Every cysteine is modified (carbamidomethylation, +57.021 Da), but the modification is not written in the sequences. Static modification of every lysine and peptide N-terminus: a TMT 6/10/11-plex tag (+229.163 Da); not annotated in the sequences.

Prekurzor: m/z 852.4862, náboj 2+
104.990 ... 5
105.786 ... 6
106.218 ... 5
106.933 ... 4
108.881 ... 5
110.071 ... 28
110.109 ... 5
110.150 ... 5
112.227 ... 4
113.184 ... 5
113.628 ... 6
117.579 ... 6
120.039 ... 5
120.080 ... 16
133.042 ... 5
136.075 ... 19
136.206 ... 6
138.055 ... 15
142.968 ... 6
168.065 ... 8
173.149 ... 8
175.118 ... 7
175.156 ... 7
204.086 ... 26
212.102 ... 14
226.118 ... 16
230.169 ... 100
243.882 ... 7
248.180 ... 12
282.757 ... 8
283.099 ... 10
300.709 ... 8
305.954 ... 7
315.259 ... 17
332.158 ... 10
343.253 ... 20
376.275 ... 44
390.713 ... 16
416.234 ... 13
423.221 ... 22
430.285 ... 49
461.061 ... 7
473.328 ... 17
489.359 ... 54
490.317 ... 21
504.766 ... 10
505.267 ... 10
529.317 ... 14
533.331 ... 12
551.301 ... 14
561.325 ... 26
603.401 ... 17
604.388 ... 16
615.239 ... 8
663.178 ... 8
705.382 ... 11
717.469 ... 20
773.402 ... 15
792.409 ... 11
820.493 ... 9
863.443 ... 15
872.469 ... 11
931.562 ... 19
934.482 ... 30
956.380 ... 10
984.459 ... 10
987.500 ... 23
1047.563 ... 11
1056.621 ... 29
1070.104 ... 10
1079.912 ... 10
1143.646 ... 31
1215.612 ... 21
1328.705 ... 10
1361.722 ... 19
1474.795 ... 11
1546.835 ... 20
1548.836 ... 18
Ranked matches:
1) ISMPDVDLDLK (prob. 99%)
Theoretical neutral mass: 1702.9581 Da; Precursor error: -0.2 ppm; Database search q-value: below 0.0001; From protein: AHNAK nucleoprotein (AHNAK, A0ABI8ARF9); Species: Felis catus; Neutral mass: 1702.958 Da; Order taken from the database: P4-D5
Identified fragments:
whole tag	230.169
a1	315.259
b1	343.253
y1	376.275
b2	430.285
y2	489.359
a3	533.331
b3	561.325
y3	604.388
y4	717.469
b5	773.402
b6	872.469
y6	931.562
b7	987.500
y8	1143.646
b9	1215.612
b10	1328.705
y10	1361.722

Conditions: Organism of origin: Felis catus. Conditions of this sample: material: kidney cortex. The protein sample was treated with trypsin for digestion. MS/MS acquired on Orbitrap Fusion Lumos.